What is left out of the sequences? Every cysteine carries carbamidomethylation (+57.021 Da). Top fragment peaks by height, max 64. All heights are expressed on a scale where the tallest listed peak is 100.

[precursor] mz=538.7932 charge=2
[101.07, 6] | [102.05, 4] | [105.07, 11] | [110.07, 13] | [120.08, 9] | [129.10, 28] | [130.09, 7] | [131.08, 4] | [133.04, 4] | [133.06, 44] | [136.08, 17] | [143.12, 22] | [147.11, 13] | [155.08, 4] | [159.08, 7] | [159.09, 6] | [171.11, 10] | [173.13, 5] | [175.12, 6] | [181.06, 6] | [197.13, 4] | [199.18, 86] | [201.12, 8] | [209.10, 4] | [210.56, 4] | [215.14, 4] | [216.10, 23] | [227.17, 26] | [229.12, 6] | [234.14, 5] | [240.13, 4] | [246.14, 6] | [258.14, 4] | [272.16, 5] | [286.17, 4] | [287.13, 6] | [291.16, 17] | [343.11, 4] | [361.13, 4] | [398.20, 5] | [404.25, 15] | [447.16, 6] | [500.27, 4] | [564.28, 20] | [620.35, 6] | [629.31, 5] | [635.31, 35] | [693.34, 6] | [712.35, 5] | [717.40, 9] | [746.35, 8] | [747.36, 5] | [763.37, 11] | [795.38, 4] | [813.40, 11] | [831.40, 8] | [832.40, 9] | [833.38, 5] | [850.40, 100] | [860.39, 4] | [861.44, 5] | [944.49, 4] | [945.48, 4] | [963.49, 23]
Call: ILSQACLGSK
Match confidence: very strong
Modifications: only the fixed ones
Chemical formula: C45H81N13O15S
Precursor mass error: +2.1 ppm
Explained intensity: 67%
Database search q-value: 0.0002
Cleavage: one end was not made by the enzyme
Order not fixed by the main ion series: none
Ion assignments:
y8 850.40
a2 199.18
y6 635.31
y1-H2O 129.10
b2 227.17
SQ internal 216.10
y9 963.49
LG-CO internal 143.12
y5 564.28
y3 291.16
y4 404.25
y1 147.11
y7 763.37
LG internal 171.11
y8-H2O 832.40
LS internal 201.12
y7-NH3 746.35
y1-NH3 130.09
SQA internal 287.13
SQAC internal 447.16
immonium Q 101.07
y2 234.14
LS-CO internal 173.13
y8-NH3 833.38
LGS-H2O internal 240.13
y9-H2O 945.48
immonium C(cam) 133.04
LGS internal 258.14

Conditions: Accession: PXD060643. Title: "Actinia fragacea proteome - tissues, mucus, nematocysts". Origin (species): Actinia fragacea. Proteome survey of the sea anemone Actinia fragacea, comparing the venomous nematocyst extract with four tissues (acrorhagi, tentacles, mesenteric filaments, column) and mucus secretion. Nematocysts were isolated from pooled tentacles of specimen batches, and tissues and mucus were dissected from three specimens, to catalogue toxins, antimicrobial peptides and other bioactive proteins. The sample: extract: SDT buffer protein extract, trypsin digest. The peptides result from digestion with trypsin. MS used: Q Exactive HF.